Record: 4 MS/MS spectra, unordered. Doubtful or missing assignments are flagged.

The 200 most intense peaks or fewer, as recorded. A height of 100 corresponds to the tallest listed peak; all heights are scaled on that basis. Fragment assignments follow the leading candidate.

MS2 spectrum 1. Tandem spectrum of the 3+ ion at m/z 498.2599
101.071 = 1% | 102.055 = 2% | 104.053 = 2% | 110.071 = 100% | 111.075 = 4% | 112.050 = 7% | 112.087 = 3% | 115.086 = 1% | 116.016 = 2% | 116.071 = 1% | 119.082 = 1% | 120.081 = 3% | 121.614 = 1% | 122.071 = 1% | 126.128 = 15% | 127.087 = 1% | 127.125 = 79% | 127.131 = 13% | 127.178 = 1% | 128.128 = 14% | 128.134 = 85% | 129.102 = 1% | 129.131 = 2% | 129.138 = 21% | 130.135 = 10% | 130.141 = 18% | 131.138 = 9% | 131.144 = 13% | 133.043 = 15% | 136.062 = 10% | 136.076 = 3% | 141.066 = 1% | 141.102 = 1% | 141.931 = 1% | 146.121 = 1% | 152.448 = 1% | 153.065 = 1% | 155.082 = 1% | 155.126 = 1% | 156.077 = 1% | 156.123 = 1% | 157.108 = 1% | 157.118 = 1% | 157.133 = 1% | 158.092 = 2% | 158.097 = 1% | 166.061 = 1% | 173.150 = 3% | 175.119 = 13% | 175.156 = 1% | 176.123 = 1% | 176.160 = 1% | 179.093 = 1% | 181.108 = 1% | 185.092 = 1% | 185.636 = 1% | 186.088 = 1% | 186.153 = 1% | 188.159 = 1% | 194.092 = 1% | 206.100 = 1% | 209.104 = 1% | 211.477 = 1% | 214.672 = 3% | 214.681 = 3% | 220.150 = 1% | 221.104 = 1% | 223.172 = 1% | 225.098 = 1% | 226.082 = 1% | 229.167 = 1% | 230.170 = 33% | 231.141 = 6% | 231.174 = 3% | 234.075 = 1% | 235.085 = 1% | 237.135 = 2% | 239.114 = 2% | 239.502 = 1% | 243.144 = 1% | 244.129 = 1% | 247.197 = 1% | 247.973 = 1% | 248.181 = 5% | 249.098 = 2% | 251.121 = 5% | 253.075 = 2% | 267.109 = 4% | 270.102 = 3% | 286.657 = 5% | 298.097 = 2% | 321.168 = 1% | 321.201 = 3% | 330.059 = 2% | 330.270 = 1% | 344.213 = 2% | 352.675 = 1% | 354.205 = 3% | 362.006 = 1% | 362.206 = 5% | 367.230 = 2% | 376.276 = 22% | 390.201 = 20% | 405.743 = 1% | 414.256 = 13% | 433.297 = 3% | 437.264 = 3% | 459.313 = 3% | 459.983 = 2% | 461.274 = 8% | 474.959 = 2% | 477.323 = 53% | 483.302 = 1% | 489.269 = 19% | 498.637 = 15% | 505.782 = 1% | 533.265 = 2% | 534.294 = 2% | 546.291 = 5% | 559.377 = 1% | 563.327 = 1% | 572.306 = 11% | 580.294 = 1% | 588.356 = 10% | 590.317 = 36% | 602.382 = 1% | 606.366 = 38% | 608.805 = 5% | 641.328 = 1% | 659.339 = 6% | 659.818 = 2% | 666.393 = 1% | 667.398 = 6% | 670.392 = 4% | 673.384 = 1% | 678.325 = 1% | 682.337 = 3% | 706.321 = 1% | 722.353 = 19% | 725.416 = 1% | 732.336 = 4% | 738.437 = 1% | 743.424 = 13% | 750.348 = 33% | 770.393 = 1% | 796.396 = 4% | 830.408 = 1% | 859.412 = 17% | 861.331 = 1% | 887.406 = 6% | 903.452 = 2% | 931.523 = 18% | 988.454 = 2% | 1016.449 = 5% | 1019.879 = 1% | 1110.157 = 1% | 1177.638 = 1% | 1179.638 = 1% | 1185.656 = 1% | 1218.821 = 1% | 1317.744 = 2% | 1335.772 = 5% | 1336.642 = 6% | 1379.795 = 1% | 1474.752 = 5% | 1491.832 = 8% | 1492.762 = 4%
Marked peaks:
y1 +K(tmt)	376.276
y2 +T	477.323
y3 +E	606.366
y4 +H	743.424
y5 +C(cam)	903.452
b1 +(tmt)-C(cam)	390.201
b2 +V	489.269
b3 +T	590.317
b4 +C(cam)	750.348
b5 +H	887.406
b6 +E	1016.449
y2-H2O	459.313
y3-H2O	588.356
y4-H2O	725.416
b3-H2O	572.306
b4-H2O	732.336
a1	362.206
a2	461.274
a4	722.353
a5	859.412
a6	988.454
precursor	1492.762
internal HE-CO	239.114
internal HE-H2O	249.098
internal HE	267.109
internal C(cam)H-CO	270.102
internal C(cam)H	298.097
imm. E	102.055
imm. H	110.071
imm. C(cam)	133.043
cleaved tag	230.170
tag reporter	126.128
tag reporter	127.125
tag reporter	127.131
tag reporter	128.128
tag reporter	128.134
tag reporter	129.131
tag reporter	129.138
tag reporter	130.135
tag reporter	130.141
tag reporter	131.138
tag reporter	131.144
imm. H iso1	111.075
cleaved tag iso1	231.174
Match: (tmt)-C(cam)VTC(cam)HETK(tmt), almost certain

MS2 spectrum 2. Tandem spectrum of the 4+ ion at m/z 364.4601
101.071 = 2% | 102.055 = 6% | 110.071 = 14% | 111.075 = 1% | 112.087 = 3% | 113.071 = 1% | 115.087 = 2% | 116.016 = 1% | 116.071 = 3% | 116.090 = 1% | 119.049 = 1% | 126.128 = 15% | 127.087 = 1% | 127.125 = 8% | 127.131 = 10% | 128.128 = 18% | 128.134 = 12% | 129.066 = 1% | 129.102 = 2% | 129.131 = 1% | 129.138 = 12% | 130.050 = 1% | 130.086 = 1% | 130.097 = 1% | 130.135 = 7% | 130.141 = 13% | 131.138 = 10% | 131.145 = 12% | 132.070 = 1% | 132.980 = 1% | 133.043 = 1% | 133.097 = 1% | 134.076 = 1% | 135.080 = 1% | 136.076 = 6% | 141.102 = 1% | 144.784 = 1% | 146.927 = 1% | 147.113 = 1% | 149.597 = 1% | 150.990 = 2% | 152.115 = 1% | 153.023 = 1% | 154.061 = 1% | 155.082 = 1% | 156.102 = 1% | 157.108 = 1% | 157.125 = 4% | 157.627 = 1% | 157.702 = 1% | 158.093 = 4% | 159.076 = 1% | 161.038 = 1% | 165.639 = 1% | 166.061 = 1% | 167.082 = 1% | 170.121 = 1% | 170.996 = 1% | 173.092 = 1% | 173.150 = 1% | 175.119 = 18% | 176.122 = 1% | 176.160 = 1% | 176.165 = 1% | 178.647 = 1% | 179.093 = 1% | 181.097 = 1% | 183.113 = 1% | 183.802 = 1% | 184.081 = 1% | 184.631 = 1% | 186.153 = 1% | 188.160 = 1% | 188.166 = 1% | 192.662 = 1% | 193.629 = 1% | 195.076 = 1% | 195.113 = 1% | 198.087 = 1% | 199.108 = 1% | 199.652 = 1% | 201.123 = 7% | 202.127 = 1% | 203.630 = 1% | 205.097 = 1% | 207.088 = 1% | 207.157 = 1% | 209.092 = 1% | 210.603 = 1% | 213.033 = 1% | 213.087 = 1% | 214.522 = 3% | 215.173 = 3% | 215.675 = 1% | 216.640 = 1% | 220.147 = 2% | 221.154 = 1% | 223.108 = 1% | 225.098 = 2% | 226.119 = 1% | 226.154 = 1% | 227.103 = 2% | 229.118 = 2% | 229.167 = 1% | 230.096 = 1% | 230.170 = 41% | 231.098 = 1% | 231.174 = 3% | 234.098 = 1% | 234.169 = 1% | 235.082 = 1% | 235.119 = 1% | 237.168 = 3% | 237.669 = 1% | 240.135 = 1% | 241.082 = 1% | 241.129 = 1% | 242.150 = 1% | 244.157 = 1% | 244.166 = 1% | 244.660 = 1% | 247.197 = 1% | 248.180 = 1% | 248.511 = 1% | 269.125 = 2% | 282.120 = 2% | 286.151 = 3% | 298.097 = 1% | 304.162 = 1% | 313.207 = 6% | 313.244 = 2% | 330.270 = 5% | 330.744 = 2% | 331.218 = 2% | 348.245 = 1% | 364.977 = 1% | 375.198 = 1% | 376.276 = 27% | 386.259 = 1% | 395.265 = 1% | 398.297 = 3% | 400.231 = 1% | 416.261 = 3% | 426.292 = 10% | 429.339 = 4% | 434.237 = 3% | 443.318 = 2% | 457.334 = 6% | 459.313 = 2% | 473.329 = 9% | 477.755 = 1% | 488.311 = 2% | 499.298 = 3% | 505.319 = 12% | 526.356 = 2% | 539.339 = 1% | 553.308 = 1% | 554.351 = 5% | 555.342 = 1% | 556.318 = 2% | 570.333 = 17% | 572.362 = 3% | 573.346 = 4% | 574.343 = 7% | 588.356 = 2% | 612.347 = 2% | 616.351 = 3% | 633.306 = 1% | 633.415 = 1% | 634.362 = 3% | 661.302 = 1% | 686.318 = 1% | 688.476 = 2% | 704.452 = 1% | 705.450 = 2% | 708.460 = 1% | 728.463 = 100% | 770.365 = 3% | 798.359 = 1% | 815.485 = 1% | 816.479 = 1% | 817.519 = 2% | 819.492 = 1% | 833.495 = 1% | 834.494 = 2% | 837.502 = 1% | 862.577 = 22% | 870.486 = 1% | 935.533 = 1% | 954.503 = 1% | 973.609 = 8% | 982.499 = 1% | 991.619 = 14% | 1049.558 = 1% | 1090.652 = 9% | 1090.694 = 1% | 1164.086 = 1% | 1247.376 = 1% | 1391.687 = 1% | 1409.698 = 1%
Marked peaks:
y1 +K(tmt)	376.276
y2 +P	473.329
y2²⁺	237.168
y5²⁺ +PC(cam)H	434.237
b2 +TK(tmt)	459.313
b3 +E	588.356
b6 +PC(cam)H	982.499
b2-H2O²⁺	221.154
a6	954.503
imm. E	102.055
imm. H	110.071
imm. C(cam)	133.043
cleaved tag	230.170
tag reporter	126.128
tag reporter	127.125
tag reporter	127.131
tag reporter	128.128
tag reporter	128.134
tag reporter	129.131
tag reporter	129.138
tag reporter	130.135
tag reporter	130.141
tag reporter	131.138
tag reporter	131.145
imm. H iso1	111.075
cleaved tag iso1	231.174
y2²⁺ iso1	237.669
Match: TK(tmt)EPC(cam)HPK(tmt), about even

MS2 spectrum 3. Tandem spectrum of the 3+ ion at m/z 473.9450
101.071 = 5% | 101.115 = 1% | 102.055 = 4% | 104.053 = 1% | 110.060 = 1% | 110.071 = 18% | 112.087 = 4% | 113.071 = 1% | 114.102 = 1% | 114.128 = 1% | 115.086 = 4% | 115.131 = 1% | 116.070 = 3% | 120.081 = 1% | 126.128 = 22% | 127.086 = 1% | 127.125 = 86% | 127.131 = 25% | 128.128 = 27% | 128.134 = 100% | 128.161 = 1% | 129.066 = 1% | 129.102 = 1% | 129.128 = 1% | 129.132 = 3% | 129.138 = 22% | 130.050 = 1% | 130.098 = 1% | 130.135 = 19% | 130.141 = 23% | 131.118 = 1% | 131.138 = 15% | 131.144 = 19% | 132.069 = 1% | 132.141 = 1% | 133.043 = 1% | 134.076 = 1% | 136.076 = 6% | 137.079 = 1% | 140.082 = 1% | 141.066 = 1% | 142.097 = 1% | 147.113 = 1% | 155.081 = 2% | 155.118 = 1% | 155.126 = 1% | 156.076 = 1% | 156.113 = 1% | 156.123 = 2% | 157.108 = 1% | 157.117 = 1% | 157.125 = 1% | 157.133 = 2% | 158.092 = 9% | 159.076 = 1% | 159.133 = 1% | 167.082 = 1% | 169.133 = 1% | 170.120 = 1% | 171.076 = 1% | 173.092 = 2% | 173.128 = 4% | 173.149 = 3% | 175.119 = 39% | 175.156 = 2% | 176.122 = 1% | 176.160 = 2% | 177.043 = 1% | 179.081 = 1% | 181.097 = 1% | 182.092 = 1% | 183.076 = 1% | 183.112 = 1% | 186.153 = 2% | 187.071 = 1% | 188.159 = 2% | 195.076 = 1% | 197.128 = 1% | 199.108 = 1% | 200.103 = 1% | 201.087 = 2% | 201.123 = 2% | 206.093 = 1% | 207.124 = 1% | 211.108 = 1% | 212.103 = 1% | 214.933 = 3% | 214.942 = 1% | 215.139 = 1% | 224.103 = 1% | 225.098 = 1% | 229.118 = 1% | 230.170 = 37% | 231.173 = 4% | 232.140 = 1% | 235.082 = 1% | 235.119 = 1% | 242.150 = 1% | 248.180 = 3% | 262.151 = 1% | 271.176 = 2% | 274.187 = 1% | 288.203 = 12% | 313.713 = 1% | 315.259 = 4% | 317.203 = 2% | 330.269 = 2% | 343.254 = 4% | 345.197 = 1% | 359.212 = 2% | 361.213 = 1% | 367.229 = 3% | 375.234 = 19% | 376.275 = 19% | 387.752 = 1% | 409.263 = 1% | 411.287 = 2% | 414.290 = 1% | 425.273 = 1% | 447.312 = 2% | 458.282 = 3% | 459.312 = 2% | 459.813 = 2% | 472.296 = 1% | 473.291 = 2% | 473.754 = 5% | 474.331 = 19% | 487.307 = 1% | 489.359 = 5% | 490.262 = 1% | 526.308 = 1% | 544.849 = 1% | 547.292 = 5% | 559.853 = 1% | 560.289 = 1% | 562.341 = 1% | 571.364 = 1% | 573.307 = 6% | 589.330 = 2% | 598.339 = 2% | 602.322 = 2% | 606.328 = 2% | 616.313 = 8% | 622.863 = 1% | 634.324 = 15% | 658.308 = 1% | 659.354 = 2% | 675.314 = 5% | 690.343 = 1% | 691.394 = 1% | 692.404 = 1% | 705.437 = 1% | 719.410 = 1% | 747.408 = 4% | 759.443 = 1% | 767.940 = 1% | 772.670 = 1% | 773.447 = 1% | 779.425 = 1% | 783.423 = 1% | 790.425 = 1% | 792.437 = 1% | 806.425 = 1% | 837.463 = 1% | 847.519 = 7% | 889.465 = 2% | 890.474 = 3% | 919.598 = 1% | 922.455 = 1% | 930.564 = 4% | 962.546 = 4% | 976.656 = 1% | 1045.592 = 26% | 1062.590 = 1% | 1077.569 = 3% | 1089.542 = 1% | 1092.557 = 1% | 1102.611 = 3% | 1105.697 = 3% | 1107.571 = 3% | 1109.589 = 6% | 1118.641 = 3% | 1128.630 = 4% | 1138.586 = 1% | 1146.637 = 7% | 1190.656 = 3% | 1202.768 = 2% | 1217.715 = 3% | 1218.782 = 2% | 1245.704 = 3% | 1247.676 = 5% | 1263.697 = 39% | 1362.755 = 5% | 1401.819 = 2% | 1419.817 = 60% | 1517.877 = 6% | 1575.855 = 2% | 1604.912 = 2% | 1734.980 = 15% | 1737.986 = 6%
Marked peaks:
y1 +R	175.119
y2 +V	274.187
y3 +T	375.234
y4 +D	490.262
y5 +K(tmt)	847.519
y6 +D	962.546
y7 +D	1077.569
b1 +(tmt)-I	343.254
b2 +D	458.282
b3 +D	573.307
b4 +K(tmt)	930.564
b5 +D	1045.592
b6 +T	1146.637
b7 +V	1245.704
y1-H2O	157.108
y1-NH3	158.092
b6-H2O	1128.630
a1	315.259
a6	1118.641
a7	1217.715
precursor	1419.817
imm. R-NH3	112.087
cleaved tag	230.170
tag reporter	126.128
tag reporter	127.125
tag reporter	127.131
tag reporter	128.128
tag reporter	128.134
tag reporter	129.128
tag reporter	129.132
tag reporter	129.138
tag reporter	130.135
tag reporter	130.141
tag reporter	131.138
tag reporter	131.144
tag reporter iso1	132.141
y1 iso1	176.122
cleaved tag iso1	231.173
Match: (tmt)-IDDK(tmt)DTVR, almost certain

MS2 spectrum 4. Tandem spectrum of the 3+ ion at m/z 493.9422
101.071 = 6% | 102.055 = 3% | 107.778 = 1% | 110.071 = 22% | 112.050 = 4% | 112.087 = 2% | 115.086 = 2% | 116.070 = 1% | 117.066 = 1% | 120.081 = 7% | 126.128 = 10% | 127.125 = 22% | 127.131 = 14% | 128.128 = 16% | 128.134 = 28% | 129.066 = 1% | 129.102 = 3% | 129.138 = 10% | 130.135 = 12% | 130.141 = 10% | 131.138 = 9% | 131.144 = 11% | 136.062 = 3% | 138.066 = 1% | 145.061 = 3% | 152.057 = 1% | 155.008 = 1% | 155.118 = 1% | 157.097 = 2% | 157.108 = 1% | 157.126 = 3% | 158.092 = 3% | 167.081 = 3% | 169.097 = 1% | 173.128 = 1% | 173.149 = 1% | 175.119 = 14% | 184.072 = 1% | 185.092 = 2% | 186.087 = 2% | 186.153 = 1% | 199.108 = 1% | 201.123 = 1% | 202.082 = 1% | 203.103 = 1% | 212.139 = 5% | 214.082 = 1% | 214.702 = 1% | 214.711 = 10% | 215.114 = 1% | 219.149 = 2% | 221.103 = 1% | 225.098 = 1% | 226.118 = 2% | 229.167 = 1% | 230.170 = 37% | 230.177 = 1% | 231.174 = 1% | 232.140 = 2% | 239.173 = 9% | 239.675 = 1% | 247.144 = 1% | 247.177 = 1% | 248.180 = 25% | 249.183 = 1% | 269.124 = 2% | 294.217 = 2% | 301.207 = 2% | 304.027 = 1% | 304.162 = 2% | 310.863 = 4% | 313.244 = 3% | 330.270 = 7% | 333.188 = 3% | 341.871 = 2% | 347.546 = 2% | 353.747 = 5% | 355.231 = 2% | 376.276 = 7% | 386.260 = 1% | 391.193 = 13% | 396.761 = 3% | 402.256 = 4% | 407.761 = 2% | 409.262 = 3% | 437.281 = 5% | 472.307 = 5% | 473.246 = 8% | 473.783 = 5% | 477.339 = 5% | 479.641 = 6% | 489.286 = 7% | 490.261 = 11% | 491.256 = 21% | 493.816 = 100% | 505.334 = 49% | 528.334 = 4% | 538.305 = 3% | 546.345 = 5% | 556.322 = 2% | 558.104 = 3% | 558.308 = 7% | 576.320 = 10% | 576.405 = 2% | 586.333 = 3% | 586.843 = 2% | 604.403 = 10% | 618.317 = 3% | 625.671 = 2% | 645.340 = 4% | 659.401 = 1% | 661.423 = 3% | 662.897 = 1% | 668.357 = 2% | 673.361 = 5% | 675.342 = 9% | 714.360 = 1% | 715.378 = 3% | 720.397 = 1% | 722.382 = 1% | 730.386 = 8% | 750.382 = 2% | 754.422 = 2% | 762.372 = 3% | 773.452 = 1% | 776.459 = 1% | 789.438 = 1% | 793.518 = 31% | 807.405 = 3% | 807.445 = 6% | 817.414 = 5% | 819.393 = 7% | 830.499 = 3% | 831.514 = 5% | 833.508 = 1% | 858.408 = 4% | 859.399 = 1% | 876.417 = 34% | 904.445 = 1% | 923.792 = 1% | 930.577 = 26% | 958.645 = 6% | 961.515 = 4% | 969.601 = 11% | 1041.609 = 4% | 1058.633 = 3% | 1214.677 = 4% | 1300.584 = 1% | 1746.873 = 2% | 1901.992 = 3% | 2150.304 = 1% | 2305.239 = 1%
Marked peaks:
y1 +R	175.119
y2 +E	304.162
y3 +S	391.193
y4 +V	490.261
y5 +Q	618.317
y6 +G	675.342
y7 +S	762.372
y8 +G	819.393
y9 +G	876.417
b2 +K(tmt)F	505.334
b3 +V	604.403
b4 +G	661.423
y1-H2O	157.108
y1-NH3	158.092
y9-H2O	858.408
a1	330.270
a2	477.339
a3	576.405
internal GGS-H2O	184.072
internal GGS	202.082
imm. Q	101.071
imm. E	102.055
imm. R-NH3	112.087
imm. F	120.081
cleaved tag	230.170
tag reporter	126.128
tag reporter	127.125
tag reporter	127.131
tag reporter	128.128
tag reporter	128.134
tag reporter	129.138
tag reporter	130.135
tag reporter	130.141
tag reporter	131.138
tag reporter	131.144
cleaved tag iso1	231.174
Match: K(tmt)FVGGSGQVSER, almost certain

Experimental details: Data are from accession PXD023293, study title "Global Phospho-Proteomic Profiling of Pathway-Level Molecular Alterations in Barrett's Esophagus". Derived from Homo sapiens. Protease used: trypsin. Mass spectrometer: Q Exactive HF-X. The software merged each recognised isotope cluster into one peak at charge 1.